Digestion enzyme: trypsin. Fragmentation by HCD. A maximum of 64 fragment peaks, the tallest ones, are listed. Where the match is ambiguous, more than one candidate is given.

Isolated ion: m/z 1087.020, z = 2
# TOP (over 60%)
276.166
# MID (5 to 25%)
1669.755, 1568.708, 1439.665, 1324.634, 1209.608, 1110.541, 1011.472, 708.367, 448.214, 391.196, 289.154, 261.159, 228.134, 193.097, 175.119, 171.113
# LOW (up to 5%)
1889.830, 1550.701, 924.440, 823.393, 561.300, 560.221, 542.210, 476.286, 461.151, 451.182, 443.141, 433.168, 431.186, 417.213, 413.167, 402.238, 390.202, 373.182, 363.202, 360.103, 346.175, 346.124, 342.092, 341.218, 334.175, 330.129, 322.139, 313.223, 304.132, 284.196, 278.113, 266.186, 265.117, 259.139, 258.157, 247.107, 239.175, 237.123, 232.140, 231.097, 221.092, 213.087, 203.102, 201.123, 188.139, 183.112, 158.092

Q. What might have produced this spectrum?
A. GILGYTEDDVVSTDFIGDTR, 99%

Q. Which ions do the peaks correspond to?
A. 158.092 [y1-17], 171.113 [b2], 175.119 [y1], 193.097 [internal GY-28], 203.102 [internal TE-28], 213.087 [internal TE-18], 221.092 [internal GY], 231.097 [internal TE], 237.123 [internal YT-28], 247.107 [internal YT-18], 258.157 [y2-18], 259.139 [y2-17], 261.159 [internal FI], 265.117 [internal YT], 266.186 [b3-18], 276.166 [y2], 284.196 [b3], 313.223 [a4], 322.139 [internal GYT], 330.129 [internal DDV], 334.175 [internal LGY], 341.218 [b4], 342.092 [internal EDD-18], 346.124 [internal TED], 360.103 [internal EDD], 373.182 [y3-18], 391.196 [y3], 431.186 [y4-17], 448.214 [y4], 451.182 [internal GYTE], 461.151 [internal TEDD], 561.300 [y5], 708.367 [y6], 823.393 [y7], 924.440 [y8], 1011.472 [y9], 1110.541 [y10], 1209.608 [y11], 1324.634 [y12], 1439.665 [y13], 1550.701 [y14-18], 1568.708 [y14], 1669.755 [y15], 1889.830 [y17]

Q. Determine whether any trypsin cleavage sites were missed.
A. Count: 0.

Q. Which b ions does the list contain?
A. b2, b3 and b4.

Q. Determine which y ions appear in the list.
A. y1, y2, y3, y4, y5, y6, y7, y8, y9, y10, y11, y12, y13, y14, y15 and y17.